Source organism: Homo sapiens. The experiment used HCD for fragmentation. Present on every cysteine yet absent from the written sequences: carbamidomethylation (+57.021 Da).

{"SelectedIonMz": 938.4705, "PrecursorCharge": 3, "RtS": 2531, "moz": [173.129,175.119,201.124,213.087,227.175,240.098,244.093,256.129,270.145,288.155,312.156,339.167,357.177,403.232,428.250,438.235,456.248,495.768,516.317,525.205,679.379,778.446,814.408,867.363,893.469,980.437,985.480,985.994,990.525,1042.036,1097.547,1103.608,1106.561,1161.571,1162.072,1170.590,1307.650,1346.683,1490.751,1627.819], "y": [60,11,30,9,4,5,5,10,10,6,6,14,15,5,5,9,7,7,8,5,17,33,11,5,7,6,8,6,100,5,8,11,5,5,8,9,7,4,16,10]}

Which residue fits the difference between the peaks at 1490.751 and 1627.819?
Gap 137.068: histidine (H), residue mass 137.059.

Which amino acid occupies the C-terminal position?
Arginine [R].

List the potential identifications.
SLSSVEQLDQVHGSNEIPDVYIVER
Assignment confidence: almost certain, 99%
Alternative assignments: none close

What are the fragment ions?
175.119 y1 | 403.232 y3 | 516.317 y4 | 679.379 y5 | 778.446 y6 | 893.469 y7 | 990.525 y8 | 495.768 y8 2+ | 1103.608 y9 | 1346.683 y11 | 1490.751 y13 | 1627.819 y14 | 814.408 y14 2+ | 985.480 y17 2+ | 1042.036 y18 2+ | 1170.590 y20 2+ | 201.124 b2 | 288.155 b3 | 438.235 y7-H2O 2+ | 1097.547 y19-NH3 2+ | 1161.571 y20-H2O 2+ | 1162.072 y20-NH3 2+ | 270.145 b3-H2O | 357.177 b4-H2O | 456.248 b5-H2O | 173.129 a2 | 213.087 int(PD) | 244.093 int(DQ) | 312.156 int(PDV)

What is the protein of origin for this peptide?
WD repeat domain phosphoinositide-interacting protein 1 (WIPI1, Q5MNZ9), residues 41 to 65.

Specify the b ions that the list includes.
b2 and b3.

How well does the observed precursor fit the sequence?
m/z calculated: 938.4699. Resulting error: +0.6 ppm.

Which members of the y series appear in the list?
y1, y3, y4, y5, y6, y7, y8, y9, y11, y13, y14, y17, y18 and y20.